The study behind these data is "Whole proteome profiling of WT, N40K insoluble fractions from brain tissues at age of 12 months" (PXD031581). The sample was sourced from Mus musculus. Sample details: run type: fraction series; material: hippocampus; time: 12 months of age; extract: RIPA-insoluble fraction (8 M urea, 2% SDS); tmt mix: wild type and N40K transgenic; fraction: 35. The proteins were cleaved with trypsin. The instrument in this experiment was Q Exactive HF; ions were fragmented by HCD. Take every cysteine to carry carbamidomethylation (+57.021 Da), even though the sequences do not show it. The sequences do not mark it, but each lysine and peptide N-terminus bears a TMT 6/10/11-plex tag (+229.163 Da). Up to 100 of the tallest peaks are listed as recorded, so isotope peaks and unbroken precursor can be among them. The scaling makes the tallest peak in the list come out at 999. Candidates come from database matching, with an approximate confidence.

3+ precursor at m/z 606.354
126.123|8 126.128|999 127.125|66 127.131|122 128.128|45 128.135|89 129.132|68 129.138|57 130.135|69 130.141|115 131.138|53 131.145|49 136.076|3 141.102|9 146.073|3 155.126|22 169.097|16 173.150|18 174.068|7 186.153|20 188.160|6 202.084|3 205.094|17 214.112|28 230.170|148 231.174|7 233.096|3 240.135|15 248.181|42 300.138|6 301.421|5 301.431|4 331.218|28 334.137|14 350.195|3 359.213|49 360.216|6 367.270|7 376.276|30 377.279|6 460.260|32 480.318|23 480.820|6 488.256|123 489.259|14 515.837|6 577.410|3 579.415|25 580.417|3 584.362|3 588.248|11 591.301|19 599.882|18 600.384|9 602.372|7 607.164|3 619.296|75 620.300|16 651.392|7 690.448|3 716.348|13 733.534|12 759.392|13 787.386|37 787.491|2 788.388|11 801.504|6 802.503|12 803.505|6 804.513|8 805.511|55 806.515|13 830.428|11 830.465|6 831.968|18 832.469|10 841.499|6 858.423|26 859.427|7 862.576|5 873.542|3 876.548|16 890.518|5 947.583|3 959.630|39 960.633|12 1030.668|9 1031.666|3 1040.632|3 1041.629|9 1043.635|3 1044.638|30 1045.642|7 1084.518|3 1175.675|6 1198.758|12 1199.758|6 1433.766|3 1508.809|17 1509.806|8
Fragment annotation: y1 +K (376.28); y2 +K (733.53); y2^2 (367.27); y3 +E (862.58); y4 +P (959.63); y4^2 (480.32); y5 +A (1030.67); y5^2 (515.84); y7 +PA (1198.76); y7^2 (599.88); b1 +E (359.21); b2 +E (488.26); b3 +M (619.30); b4 +P (716.35); b5 +A (787.39); b6 +A (858.42); b8 +PE (1084.52); a1 (331.22); a2 (460.26); a3 (591.30); a5 (759.39); a6 (830.43); int(PA-CO) (141.10); int(PA) (169.10); int(PAA) (240.14); int(MPA) (300.14); int(PEK) (584.36); intact tag (230.17); tag reporter (126.12); tag reporter (126.13); tag reporter (127.13); tag reporter (127.13); tag reporter (128.13); tag reporter (128.14); tag reporter (129.13); tag reporter (129.14); tag reporter (130.14); tag reporter (130.14); tag reporter (131.14); tag reporter (131.15); intact tag+i (231.17); b1+i (360.22); y1+i (377.28); y4^2+i (480.82); b2+i (489.26); y7^2+i (600.38); b3+i (620.30); b5+i (788.39); b6+i (859.43); y4+i (960.63); y5+i (1031.67); y7+i (1199.76)
ID: EEMPAAPEKK, firm
Mods: only the fixed ones
Formula: C72[13C]12H140N15[15N]3O23S
Monoisotopic mass: 1816.0373 Da
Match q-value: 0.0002
Protein: Neurofilament heavy polypeptide (Nefh, P19246)
Protein positions: 1012-1021
Precursor neutral mass: 1816.040 Da